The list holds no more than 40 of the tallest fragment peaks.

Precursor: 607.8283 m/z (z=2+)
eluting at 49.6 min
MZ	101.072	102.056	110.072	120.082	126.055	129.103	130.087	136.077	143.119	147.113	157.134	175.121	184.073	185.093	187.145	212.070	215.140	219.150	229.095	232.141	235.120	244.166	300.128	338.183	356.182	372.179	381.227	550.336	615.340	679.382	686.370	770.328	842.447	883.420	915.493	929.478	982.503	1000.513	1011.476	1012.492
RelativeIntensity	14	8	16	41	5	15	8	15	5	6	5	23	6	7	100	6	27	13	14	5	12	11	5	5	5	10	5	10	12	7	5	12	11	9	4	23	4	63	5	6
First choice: TIASYELVYR 99%
Elemental formula: C56H87N13O17
Precursor error: +6.4 ppm
Bonds covered: 7 of 9
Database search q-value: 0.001
Precursor neutral mass: 1213.642 Da
Cleavage: one end was not made by the enzyme
Explained peaks:
| m/z | ion |
|---|---|
| 102.056 | E immonium |
| 136.077 | Y immonium |
| 175.121 | y1 |
| 187.145 | a2 |
| 215.140 | b2 |
| 338.183 | y2 |
| 550.336 | y4 |
| 679.382 | y5 |
| 842.447 | y6 |
| 929.478 | y7 |
| 982.503 | y8-H2O |
| 1000.513 | y8 |

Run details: Species in the dataset: Mus musculus and Rattus norvegicus. The peptides result from digestion with trypsin. Frag. method: HCD.